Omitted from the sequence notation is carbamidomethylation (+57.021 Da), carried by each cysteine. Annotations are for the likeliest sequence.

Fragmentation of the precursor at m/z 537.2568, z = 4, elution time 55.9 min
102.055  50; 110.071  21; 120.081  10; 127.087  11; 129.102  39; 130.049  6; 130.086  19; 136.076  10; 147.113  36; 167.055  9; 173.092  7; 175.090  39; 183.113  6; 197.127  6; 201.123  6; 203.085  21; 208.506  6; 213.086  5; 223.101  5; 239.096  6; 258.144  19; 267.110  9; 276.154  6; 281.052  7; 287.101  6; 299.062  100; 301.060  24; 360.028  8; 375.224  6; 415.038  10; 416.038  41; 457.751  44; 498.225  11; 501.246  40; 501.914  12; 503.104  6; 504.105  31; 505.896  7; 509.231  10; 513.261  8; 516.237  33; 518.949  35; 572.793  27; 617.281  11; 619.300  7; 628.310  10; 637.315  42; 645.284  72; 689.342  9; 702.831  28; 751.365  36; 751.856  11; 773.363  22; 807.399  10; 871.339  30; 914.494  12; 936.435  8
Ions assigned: 102.055 -> a1, 129.102 -> y1-H2O, 130.086 -> y1-NH3, 147.113 -> y1, 258.144 -> y2-H2O, 276.154 -> y2, 375.224 -> y3, 457.751 -> y9²⁺, 498.225 -> b4-H2O, 501.246 -> y14³⁺, 513.261 -> y10-H2O²⁺, 516.237 -> b4, 572.793 -> y11²⁺, 628.310 -> y12-H2O²⁺, 637.315 -> y12²⁺, 645.284 -> b5, 689.342 -> y7, 702.831 -> y13²⁺, 751.365 -> y14²⁺, 914.494 -> y9
Peptide: ERTEEPMETEPKGAADVEK
Assignment confidence: almost certain, 99%
Lower-ranked matches: none in contention
Monoisotopic mass: 2144.9896 Da | Error: +4.0 ppm | Share of listed intensity explained: 49% | From protein: Chromodomain-helicase-DNA-binding protein 4 (CHD4, Q14839) | Measured neutral mass: 2144.998 Da | Stretches of unproven order: E1-E4, T9-E10, P11-K12, G13-D16

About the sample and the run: The sample under study is from Homo sapiens. Sample details: material: colorectal tissue, microdissected cells (FFPE); clinical group: adenoma. The peptides come from proteins digested with trypsin. Which fragmentation method? HCD.